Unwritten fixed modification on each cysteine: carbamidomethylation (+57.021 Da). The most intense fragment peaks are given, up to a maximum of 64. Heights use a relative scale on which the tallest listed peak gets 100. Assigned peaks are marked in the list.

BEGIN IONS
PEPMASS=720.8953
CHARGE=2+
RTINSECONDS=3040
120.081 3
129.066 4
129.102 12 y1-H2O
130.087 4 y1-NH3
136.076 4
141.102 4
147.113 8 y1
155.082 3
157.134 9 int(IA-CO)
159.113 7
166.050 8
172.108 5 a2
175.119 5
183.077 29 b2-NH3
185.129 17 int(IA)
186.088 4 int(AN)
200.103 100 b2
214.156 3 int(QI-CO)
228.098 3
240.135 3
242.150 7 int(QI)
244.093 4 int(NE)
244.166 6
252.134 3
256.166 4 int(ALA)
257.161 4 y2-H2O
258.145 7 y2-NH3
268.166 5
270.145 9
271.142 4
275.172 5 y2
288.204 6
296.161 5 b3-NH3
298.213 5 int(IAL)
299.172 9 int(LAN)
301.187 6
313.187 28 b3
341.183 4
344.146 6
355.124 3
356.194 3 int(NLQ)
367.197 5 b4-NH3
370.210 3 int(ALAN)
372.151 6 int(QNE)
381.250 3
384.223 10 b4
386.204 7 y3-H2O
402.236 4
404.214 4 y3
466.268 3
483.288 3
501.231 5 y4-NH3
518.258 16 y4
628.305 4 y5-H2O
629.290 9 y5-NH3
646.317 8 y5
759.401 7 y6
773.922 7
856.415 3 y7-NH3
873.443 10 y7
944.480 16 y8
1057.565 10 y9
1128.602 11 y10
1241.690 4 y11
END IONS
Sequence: AQIALANLQNEQK
Match probability: 99%
Competing matches: none found
Molecular formula: C61H105N19O21
Matched intensity: 78%
Bonds covered: 11 of 12
Order taken from the database: A1-Q2

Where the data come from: Sample: Treponema denticola ATCC 35405. Sample details: strain: ATCC 35405. The digestion used trypsin. Instrument = Q Exactive; fragmentation = HCD.